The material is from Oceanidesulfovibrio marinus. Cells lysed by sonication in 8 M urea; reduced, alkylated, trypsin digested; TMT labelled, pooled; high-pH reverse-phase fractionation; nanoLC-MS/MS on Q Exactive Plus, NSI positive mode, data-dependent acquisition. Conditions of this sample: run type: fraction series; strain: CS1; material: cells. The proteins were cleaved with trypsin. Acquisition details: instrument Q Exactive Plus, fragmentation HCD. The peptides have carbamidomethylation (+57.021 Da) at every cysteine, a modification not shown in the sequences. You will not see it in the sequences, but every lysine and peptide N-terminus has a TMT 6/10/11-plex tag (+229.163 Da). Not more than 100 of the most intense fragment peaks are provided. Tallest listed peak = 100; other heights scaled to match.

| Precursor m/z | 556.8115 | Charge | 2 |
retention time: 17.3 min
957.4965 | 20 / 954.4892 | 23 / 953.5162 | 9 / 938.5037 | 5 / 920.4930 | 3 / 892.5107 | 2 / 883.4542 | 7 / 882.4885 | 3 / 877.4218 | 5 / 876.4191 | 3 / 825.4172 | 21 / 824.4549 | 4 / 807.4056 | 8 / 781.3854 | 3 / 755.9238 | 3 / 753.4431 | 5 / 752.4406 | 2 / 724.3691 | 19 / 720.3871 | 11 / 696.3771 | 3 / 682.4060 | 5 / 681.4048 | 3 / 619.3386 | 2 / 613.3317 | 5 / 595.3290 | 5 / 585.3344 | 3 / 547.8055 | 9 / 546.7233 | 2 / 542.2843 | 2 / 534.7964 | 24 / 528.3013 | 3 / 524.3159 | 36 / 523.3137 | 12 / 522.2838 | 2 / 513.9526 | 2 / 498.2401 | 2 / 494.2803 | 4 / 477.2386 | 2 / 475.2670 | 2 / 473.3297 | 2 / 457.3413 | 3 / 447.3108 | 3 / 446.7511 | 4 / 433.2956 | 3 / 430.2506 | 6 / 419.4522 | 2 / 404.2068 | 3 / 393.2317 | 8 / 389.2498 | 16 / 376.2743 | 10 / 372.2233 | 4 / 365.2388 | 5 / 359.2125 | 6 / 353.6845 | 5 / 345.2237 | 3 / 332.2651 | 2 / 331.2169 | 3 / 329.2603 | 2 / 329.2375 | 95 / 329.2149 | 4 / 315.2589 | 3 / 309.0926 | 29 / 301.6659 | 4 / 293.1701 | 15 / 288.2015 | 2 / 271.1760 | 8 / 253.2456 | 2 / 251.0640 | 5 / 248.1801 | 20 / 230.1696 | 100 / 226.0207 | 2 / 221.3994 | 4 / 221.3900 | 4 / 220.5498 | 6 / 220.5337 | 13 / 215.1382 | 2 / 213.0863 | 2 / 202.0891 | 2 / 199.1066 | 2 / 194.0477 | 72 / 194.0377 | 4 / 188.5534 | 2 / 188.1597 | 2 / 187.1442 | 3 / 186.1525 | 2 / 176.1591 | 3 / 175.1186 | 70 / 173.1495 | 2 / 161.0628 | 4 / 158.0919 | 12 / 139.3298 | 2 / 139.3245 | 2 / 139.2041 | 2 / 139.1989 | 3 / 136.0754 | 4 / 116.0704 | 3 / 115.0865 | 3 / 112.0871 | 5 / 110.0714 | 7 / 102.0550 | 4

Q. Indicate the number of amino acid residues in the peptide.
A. 7 residues in total.

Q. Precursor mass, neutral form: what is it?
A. The neutral mass is 1111.608 Da, from (m/z − 1.00728) × 2.

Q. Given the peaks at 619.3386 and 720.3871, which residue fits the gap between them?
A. Here the gap is 101.0485, a match for threonine (T) with its residue mass of 101.0477.

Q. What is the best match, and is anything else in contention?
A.
1) YTTETIR: 99%

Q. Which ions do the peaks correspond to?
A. y1 at 175.1186 | y2 at 288.2015 | y3 at 389.2498 | y5 at 619.3386 | y6 at 720.3871 | b1 at 393.2317 | b2 at 494.2803 | b3 at 595.3290 | b4 at 724.3691 | b5 at 825.4172 | b6 at 938.5037 | y1-NH3 at 158.0919 | y2-NH3 at 271.1760 | y3-NH3 at 372.2233 | b5-H2O at 807.4056 | b6-H2O at 920.4930 | a1 at 365.2388 | a4 at 696.3771 | prec-H2O++ at 547.8055 | imm E at 102.0550 | imm R-NH3 at 112.0871 | imm Y at 136.0754 | intact tag at 230.1696